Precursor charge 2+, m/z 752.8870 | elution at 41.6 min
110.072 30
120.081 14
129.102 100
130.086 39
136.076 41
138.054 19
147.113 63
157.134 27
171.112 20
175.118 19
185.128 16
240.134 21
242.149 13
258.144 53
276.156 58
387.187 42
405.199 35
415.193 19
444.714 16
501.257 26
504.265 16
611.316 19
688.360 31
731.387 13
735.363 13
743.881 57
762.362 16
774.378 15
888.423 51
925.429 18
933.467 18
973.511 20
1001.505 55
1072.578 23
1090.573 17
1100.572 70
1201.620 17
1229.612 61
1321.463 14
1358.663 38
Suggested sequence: EREPVYNLVEEK 99%
Formula: C66H105N17O23; Precursor mass error: +1.7 ppm; Share of listed intensity explained: 79%; Backbone bonds with an ion: 9 of 11; Residues the ladder does not order: R2-E3, P4-V5
Ion assignments:
129.102 → y1-H2O+
130.086 → y1-NH3+
136.076 → Imm-Y
147.113 → y1+
258.144 → y2-H2O+
276.156 → y2+
387.187 → y3-H2O+
405.199 → y3+
415.193 → b3+
444.714 → b7++
501.257 → b8++
504.265 → y4+
611.316 → b5+
688.360 → y11++
731.387 → y6+
743.881 → precursor-H2O++
774.378 → b6+
888.423 → b7+
973.511 → a8+
1001.505 → b8+
1072.578 → y9-H2O+
1090.573 → y9+
1100.572 → b9+
1201.620 → y10-H2O+
1229.612 → b10+
1358.663 → b11+

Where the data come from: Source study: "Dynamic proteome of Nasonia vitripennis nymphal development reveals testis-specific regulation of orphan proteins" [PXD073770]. In terms of species, the sample is from Nasonia vitripennis. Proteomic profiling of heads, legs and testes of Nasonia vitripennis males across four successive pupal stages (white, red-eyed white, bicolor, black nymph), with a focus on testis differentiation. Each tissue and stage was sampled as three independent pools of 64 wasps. Digestion protease: trypsin. The measurements were made on Q Exactive HF.